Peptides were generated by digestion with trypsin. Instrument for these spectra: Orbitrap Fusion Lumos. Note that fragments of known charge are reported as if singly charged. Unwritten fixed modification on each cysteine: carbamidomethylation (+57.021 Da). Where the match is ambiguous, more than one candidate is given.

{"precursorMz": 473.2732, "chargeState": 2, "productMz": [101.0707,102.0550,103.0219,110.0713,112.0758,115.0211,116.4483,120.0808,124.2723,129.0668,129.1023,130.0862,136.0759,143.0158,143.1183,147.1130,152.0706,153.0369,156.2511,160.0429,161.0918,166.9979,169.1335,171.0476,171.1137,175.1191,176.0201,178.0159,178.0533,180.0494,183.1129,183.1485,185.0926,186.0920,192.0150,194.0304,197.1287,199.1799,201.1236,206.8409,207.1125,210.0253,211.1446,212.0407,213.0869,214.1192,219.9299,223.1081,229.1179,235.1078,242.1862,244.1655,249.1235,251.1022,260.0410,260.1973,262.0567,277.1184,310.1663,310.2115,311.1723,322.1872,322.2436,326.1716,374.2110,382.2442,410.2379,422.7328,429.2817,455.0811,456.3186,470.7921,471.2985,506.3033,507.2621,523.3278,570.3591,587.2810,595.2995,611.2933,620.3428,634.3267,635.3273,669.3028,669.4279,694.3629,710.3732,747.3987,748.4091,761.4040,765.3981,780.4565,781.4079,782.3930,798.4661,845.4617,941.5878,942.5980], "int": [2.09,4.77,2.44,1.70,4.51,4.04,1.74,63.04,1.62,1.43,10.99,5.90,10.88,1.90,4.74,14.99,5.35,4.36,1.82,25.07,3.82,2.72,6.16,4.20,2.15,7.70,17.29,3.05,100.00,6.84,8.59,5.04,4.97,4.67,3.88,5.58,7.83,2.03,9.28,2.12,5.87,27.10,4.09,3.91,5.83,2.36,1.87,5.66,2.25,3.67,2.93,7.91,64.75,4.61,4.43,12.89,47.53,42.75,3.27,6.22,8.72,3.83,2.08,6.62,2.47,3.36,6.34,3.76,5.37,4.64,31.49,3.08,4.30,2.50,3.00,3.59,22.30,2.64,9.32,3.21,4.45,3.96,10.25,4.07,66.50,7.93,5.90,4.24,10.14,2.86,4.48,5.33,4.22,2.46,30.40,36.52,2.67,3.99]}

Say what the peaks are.
- 147.1130: y1 +K
- 260.1973: y2 +L
- 456.3186: y4 +PV
- 570.3591: y5 +N
- 669.4279: y6 +V
- 798.4661: y7 +E
- 277.1184: b2 +FE
- 587.2810: b5 +VNP
- 129.1023: y1-18
- 130.0862: y1-17
- 242.1862: y2-18
- 780.4565: y7-18
- 249.1235: a2
- 310.2115: int. PVL
- 311.1723: int. VNP
- 410.2379: int. VNPV
- 102.0550: imm(E)
- 120.0808: imm(F)

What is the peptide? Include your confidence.
FEVNPVLK, 0.99

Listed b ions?
b2 and b5.

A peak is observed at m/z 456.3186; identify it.
The m/z 456.3186 peak is y4, meaning the last 4 residues (PVLK), charge 1+.